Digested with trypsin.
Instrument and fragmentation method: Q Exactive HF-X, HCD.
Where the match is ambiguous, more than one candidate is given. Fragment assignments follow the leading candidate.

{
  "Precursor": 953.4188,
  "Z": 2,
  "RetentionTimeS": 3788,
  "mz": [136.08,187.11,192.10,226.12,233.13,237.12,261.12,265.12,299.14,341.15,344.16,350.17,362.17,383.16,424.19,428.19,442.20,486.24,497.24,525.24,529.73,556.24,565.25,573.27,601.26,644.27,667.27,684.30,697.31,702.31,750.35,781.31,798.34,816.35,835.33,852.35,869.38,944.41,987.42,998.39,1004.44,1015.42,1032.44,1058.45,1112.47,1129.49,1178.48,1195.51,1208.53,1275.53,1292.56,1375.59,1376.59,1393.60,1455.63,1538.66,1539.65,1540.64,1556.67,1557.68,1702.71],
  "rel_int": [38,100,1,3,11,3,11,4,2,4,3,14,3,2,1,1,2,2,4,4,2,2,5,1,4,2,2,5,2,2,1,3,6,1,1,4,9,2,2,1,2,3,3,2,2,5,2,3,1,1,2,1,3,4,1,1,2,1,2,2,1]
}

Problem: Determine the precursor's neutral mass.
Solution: From (m/z − 1.00728) × 2 we get 1904.823 Da.

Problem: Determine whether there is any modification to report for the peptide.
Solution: No, none.

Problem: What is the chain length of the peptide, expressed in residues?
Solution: 16 residues.

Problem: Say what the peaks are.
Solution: y2 +PA 187.11, y3 +Y 350.17, b2 +YT 265.12, b3 +P 362.17, b4 +Y 525.24, b6 +PQ 750.35, b10 1208.53, b12 +NA 1393.60, b13 +Y 1556.67, b3-H2O 344.16, b12-H2O 1375.59, b12-NH3 1376.59, b13-H2O 1538.66, b13-NH3 1539.65, b14-NH3 1702.71, a2 237.12, a4 497.24, p-H2O++ 944.41, internal-PQ 226.12, internal-PY-CO 233.13, internal-PY 261.12, internal-PQD 341.15, internal-YYP 424.19, internal-PQDT 442.20, internal-PYPQ 486.24, internal-PQDTN 556.24, internal-PYPQD 601.26, internal-PQDTNQ 684.30, internal-PYPQDT 702.31, immonium Y 136.08, b13 M+1 1557.68

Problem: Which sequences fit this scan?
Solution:
* YTPYPQDTNQNAYYPA (confidence 99%)

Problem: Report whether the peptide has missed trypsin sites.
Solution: There are none.

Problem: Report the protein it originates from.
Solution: Glideosome associated protein with multiple membrane spans 3 (PF3D7_1406800, Q8IM26), residues 269 to 284.

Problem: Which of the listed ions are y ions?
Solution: y2 and y3.